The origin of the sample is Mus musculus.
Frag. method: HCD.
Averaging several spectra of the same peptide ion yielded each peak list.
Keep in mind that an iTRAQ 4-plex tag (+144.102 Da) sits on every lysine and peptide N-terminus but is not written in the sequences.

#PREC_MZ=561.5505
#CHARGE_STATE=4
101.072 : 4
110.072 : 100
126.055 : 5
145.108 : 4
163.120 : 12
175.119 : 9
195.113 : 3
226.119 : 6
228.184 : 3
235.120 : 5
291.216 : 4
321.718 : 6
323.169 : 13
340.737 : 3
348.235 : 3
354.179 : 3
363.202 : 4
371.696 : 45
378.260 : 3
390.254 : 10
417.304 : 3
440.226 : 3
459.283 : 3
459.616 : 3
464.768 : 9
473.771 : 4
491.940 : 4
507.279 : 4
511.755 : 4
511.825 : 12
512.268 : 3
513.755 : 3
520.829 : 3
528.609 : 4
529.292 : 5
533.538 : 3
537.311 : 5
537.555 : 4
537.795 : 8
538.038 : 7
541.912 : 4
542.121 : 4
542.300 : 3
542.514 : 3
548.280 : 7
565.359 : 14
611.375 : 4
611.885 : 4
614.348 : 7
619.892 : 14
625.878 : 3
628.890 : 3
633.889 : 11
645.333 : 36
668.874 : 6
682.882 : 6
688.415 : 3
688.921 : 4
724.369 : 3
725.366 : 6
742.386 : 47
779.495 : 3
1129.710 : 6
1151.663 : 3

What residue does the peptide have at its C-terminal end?
R (arginine).

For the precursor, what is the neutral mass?
Evaluating 4 × (m/z − 1.00728) gives 2242.173 Da.

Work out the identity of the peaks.
175.119 [y1], 363.202 [y3], 548.280 [y5], 645.333 [y6], 323.169 [y6^2], 742.386 [y7], 371.696 [y7^2], 440.226 [y8^2], 614.348 [b7^2], 682.882 [b8^2], 724.369 [y7-H2O], 725.366 [y7-NH3], 321.718 [b3-H3PO4^2], 378.260 [b4-H3PO4^2], 1129.710 [b7-H3PO4], 565.359 [b7-H3PO4^2], 633.889 [b8-H3PO4^2], 195.113 [PP internal], 235.120 [HP internal], 512.268 [FINH internal], 101.072 [immonium Q], 110.072 [immonium H], 145.108 [cleaved tag]

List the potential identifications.
RKS[Phospho]LFINHHPPGQTSR
Match confidence: very strong

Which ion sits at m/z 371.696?
The annotation at m/z 371.696 is y7^2, which stands for the last 7 residues (PPGQTSR), charge 2+.

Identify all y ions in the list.
y1, y3, y5, y6, y7 and y8.